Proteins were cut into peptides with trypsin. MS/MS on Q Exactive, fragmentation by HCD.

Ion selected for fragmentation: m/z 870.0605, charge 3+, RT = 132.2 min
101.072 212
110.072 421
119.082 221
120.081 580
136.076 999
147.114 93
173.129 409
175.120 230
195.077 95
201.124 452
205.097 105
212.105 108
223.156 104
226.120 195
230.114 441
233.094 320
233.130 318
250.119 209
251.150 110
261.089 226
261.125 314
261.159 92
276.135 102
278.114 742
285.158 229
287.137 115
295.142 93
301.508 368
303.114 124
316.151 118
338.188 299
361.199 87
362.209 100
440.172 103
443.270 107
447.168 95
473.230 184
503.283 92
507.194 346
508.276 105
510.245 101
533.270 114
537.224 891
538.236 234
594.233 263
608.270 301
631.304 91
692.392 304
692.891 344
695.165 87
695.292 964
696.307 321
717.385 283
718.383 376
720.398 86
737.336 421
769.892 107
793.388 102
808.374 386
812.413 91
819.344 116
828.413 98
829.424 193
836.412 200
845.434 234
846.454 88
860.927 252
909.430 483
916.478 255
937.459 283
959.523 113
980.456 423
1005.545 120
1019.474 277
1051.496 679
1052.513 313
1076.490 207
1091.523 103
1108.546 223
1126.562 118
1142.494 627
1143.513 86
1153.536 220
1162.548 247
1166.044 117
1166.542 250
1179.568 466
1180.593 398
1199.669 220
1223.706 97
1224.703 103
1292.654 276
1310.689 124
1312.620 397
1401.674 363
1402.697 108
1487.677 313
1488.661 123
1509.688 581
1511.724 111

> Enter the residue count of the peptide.
It contains 23 residues.

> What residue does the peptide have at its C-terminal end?
H = histidine.

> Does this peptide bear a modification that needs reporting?
Affirmative: oxidation on M22.

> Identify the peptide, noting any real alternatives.
YNPYMDSPQSIGFQATISAPHM(ox)H [0.99]

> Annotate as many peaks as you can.
imm Q	101.072
imm H	110.072
imm F	120.081
imm Y	136.076
a2	250.119
b2-NH3	261.089
b2	278.114
y2	303.114
y3	440.172
y4-CH4SO	473.230
int. PYMD	507.194
y4	537.224
b4	538.236
y5	608.270
y6	695.292
y7	808.374
y8-CH4SO	845.434
y8	909.430
y9	980.456
b21^2	1153.536
y21^2	1166.044
y21^2 M+1	1166.542
y12	1312.620

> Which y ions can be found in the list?
y2, y3, y4, y5, y6, y7, y8, y9, y12 and y21.